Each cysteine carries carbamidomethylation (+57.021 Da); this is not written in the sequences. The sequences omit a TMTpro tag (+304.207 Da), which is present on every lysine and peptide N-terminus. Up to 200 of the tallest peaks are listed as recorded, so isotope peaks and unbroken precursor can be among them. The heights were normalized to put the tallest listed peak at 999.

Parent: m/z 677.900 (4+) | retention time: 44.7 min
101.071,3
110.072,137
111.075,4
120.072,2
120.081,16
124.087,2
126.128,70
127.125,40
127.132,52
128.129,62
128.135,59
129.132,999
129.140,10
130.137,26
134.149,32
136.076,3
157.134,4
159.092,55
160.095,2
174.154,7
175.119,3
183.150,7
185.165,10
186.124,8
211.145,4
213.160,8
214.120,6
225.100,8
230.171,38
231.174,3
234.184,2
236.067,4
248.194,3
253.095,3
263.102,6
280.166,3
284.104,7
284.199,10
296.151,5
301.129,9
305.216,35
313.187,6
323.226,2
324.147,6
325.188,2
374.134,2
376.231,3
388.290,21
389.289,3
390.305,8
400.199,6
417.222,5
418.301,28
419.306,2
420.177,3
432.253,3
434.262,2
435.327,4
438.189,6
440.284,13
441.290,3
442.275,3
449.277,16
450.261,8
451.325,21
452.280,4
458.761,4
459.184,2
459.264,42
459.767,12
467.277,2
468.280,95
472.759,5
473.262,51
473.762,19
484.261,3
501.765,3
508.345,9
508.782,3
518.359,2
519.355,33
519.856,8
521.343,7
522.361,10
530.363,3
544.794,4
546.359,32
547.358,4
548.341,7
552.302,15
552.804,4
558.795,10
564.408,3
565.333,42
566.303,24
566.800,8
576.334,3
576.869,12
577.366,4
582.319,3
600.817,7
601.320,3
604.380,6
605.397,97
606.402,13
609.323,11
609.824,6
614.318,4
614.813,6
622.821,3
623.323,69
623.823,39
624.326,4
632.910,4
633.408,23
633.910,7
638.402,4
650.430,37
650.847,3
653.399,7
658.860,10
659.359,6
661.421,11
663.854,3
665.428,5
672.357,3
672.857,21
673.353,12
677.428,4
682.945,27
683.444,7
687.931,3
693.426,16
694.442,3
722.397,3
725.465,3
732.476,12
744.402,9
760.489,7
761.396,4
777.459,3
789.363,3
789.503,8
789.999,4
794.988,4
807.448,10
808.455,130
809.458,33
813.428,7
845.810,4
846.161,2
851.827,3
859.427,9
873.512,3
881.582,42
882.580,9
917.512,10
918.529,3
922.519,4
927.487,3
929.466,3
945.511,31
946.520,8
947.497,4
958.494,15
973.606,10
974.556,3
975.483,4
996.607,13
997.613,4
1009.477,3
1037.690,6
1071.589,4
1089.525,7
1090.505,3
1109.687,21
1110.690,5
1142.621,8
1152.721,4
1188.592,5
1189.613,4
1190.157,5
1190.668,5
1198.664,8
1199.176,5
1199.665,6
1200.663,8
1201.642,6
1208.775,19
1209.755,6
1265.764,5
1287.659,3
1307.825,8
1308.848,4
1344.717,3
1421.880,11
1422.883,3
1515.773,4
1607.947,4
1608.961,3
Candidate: LQFDHWNVVLDKPGK (99%)
Chemical formula: C108[13C]21H201N25[15N]6O31; Intensity explained: 73%; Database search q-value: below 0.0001; Source protein: Olfactory marker protein (Omp, Q64288); Position in protein: 63-77; Species: Mus musculus; Measured neutral mass: 2707.571 Da
Peaks accounted for: 129.13 = reporter ion; 110.07 = imm. H; 808.46 = b4; 605.40 = y3; 126.13 = reporter ion; 623.32 = b7(2+); 128.13 = reporter ion; 128.14 = reporter ion; 159.09 = imm. W; 127.13 = reporter ion; 473.26 = b5(2+); 127.13 = reporter ion; 623.82 = b7(2+) isotope; 305.22 = cleaved tag; 519.36 = y4(2+); 809.46 = b4 isotope; 134.15 = reporter ion; 546.36 = b2; 945.51 = b5; 418.30 = b1; 682.95 = y7(2+); 130.14 = reporter ion; 566.30 = b6(2+); 633.41 = y6(2+); 672.86 = b8(2+); 451.33 = y1; 473.76 = b5(2+) isotope; 693.43 = b3; 120.08 = imm. F; 606.40 = y3 isotope; 732.48 = y8(2+); 576.87 = y5(2+); 673.35 = b8(2+) isotope; 661.42 = int LDK; 129.14 = reporter ion; 185.17 = int VL-CO; 508.35 = y2; 301.13 = int WN; 519.86 = y4(2+) isotope; 213.16 = int VL; 225.10 = int DH-CO; 186.12 = int NV-CO; 946.52 = b5 isotope; 566.80 = b6(2+) isotope; 789.50 = y9(2+); 390.31 = a1; 633.91 = y6(2+) isotope; 548.34 = int DK; 683.44 = y7(2+) isotope; 760.49 = int VLDK; 1037.69 = y4; 614.81 = b7-NH3(2+); 400.20 = int WNV; 438.19 = int HWN; 324.15 = int HW; 214.12 = int NV; 313.19 = int NVV; 263.10 = int FD; 296.15 = int HW-CO; 665.43 = a3; 547.36 = b2 isotope; 624.33 = b7(2+) 2nd isotope; 111.08 = imm. H isotope; 1152.72 = y5; 577.37 = y5(2+) isotope; 614.32 = b7-H2O(2+); 790.00 = y9(2+) isotope; 253.10 = int DH; 722.40 = b9(2+); 530.36 = int KP; 101.07 = imm. Q; 1344.72 = b8; 663.85 = b8-H2O(2+); 419.31 = b1 isotope; 518.36 = a2; 160.10 = imm. W isotope

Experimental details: Origin (species): Mus musculus. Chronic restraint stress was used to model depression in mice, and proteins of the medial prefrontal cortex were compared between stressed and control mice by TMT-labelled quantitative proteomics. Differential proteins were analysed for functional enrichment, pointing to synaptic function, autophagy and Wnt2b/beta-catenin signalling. Experimental condition: material: medial prefrontal cortex. Protease for the digest: trypsin. Mass spectrometer: Orbitrap Fusion Lumos.